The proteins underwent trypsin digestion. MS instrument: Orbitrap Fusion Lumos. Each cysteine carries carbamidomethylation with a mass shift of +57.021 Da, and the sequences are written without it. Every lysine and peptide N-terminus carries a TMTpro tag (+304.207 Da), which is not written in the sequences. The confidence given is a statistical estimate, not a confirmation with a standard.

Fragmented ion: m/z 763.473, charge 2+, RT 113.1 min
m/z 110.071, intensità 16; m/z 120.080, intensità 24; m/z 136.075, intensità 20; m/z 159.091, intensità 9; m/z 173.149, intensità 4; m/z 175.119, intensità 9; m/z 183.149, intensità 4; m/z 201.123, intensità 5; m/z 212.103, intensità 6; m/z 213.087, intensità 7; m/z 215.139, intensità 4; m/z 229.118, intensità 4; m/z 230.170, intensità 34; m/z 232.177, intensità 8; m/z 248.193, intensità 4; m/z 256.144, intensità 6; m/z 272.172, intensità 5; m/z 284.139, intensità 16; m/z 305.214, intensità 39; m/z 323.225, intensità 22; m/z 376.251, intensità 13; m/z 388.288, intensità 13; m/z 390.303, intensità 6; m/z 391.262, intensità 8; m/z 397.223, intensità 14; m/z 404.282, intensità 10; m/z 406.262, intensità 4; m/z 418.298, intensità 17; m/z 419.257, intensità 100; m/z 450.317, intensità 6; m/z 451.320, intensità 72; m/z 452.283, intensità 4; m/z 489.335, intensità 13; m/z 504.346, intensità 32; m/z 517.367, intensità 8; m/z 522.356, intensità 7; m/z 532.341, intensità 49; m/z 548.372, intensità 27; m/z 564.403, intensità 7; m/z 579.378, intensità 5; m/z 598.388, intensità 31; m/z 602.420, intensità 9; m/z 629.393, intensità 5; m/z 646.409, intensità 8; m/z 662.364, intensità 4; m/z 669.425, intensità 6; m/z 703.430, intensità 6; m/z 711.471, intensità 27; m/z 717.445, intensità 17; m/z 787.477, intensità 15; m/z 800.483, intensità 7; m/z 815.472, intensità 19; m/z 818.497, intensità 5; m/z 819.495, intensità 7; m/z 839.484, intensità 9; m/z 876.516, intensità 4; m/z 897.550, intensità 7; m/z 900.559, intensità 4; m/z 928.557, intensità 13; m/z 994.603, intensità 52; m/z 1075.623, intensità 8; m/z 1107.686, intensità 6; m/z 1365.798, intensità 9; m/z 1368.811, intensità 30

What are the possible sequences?
  NLPWLFK | 0.99

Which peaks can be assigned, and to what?
419.257 → b1
451.320 → y1
994.603 → y5
532.341 → b2
305.214 → whole tag
504.346 → a2
598.388 → y2
711.471 → y3
120.080 → imm. F
815.472 → b4
284.139 → int PW
787.477 → a4
397.223 → int LPW
928.557 → b5
159.091 → imm. W
1075.623 → b6
391.262 → a1
897.550 → y4
1107.686 → y6
256.144 → int PW-CO
629.393 → b3
900.559 → a5

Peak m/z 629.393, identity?
The peak at m/z 629.393 comes from b3, that is, the first 3 residues (NLP), charge 1+.